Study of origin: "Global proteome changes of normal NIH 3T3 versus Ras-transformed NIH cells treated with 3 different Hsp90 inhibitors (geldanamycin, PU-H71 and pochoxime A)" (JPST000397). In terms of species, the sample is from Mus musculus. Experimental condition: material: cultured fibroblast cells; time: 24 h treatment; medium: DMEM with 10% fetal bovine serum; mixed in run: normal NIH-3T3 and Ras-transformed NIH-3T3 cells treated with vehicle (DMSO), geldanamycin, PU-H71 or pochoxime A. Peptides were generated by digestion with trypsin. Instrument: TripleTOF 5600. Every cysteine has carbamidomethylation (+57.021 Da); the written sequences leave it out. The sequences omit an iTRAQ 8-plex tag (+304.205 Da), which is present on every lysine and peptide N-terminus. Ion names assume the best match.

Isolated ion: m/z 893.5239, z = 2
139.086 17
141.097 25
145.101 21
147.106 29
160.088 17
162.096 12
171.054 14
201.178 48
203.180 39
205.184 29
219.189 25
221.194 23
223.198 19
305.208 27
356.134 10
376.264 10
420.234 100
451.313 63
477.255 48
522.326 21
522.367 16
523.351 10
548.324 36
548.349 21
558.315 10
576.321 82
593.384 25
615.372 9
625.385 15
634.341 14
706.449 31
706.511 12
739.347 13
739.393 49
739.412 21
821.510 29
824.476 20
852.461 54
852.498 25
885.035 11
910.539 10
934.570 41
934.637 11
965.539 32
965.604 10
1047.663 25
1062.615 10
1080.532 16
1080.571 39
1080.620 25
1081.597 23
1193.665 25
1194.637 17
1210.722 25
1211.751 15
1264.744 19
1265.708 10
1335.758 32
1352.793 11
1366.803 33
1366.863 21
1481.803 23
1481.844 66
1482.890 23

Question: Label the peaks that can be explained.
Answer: {"451.31": "y1+ +K", "593.38": "y3+ +AA", "821.51": "y5+ +DL", "934.57": "y6+ +L", "1047.66": "y7+ +I", "1210.72": "y8+ +Y", "1366.80": "y10+ +GV", "420.23": "b1+ +D", "477.26": "b2+ +G", "576.32": "b3+ +V", "739.39": "b4+ +Y", "852.46": "b5+ +I", "965.54": "b6+ +L", "1080.57": "b7+ +D", "1193.67": "b8+ +L", "1335.76": "b10+ +AA", "558.32": "b3-H2O+", "548.32": "a3+", "824.48": "a5+", "305.21": "cleaved tag"}

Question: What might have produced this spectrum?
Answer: DGVYILDLAAK - 0.99

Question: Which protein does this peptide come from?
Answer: ATP-citrate synthase (Acly, Q91V92), residues 210 to 220.